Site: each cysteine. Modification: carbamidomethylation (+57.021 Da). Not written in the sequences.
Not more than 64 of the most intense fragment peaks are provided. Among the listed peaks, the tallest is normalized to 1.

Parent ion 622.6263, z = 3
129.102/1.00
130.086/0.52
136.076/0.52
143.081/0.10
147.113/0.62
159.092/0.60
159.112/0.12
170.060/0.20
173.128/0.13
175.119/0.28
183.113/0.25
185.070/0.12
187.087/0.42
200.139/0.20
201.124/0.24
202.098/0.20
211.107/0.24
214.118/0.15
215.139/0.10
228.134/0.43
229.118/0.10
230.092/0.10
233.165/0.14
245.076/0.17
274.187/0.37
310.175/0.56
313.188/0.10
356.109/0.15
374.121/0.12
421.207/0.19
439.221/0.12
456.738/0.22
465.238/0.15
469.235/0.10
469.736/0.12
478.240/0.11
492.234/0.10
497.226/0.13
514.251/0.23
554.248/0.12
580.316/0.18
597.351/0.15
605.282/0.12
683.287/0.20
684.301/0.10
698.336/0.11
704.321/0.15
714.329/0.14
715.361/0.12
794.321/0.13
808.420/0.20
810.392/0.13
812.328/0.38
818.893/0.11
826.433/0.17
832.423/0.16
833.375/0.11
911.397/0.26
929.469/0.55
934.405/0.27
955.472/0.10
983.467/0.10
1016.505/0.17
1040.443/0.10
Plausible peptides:
1. [Carbamyl]-WQRPSKEVEEDEYK (confidence 0.99)
Error: -1.1 ppm | Explained intensity: 58% | Protein: Endoplasmin (HSP90B1, P14625) | Organism: Homo sapiens | Order not fixed by the main ion series: Q2-R3, P4-S5
Matched peaks: y1 147.11, y2 310.18, y3 439.22, y4 554.25, y5 683.29, y6 812.33, y7 911.40, y8 1040.44, y13^2+ 818.89, b1 230.09, b3 514.25, b5 698.34, b6 826.43, b7 955.47, b7^2+ 478.24, b11^2+ 714.33, y1-H2O 129.10, y1-NH3 130.09, y3-H2O 421.21, y3-H2O^2+ 211.11, y6-H2O 794.32, b3-NH3 497.23, b6-H2O 808.42, b7-H2O^2+ 469.24, a1 202.10, EV-CO internal 201.12, EV internal 229.12, ED internal 245.08, PSK internal 313.19, EED-H2O internal 356.11, EED internal 374.12, Imm-Y 136.08, Imm-W 159.09

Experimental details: The origin of the sample is Homo sapiens. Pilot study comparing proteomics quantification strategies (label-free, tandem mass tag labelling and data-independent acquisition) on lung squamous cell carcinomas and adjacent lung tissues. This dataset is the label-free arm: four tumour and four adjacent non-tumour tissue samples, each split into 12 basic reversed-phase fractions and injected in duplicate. Experimental condition: material: lung tissue; clinical group: lung squamous cell carcinoma tumor; method: label-free LC-MS/MS, Q Exactive, basic reversed-phase fractionation; fraction: bRPLC fraction 11. The peptide ions were fragmented by HCD.